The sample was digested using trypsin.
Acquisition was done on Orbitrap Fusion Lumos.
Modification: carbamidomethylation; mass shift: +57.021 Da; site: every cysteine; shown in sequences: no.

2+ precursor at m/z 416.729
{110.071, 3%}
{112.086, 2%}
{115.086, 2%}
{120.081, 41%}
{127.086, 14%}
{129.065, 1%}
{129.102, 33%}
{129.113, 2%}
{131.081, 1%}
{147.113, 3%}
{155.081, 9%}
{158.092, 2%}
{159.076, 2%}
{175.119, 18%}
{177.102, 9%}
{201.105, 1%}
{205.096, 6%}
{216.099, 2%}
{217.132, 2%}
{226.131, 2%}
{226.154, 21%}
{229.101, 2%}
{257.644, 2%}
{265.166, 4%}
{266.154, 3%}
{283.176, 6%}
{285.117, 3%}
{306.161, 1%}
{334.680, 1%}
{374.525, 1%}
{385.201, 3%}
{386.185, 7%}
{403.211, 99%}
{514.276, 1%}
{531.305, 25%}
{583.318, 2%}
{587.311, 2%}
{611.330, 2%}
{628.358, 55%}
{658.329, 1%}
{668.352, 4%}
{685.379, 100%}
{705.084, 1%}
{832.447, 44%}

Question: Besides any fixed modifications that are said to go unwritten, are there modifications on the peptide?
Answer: No modifications to list.

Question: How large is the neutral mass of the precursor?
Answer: First m/z − 1.00728, then × 2: 831.443 Da.

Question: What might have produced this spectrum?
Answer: FGPKPMR - near certain

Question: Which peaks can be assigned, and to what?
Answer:
  685.379 y6
  403.211 y3
  628.358 y5
  832.447 p
  120.081 imm. F
  531.305 y4
  226.154 internal PK
  175.119 y1
  127.086 internal GP-CO
  177.102 a2
  155.081 internal GP
  386.185 y3-NH3
  205.096 b2
  283.176 internal GPK
  668.352 y6-NH3
  385.201 y3-H2O
  266.154 y4^2+
  229.101 internal PM
  129.113 imm. R
  611.330 y5-NH3
  158.092 y1-NH3
  112.086 imm. R-NH3
  257.644 y4-NH3^2+
  514.276 y4-NH3
  658.329 b6
  306.161 y2
  334.680 y6-NH3^2+
  201.105 internal PM-CO

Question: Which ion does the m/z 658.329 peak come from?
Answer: m/z 658.329: b6, the first 6 residues (FGPKPM), charge 1+.

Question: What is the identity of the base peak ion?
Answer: The signal at m/z 685.379 corresponds to y6, namely the last 6 residues (GPKPMR), charge 1+.

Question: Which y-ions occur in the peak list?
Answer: y1, y2, y3, y4, y5 and y6.

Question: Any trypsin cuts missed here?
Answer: It has none.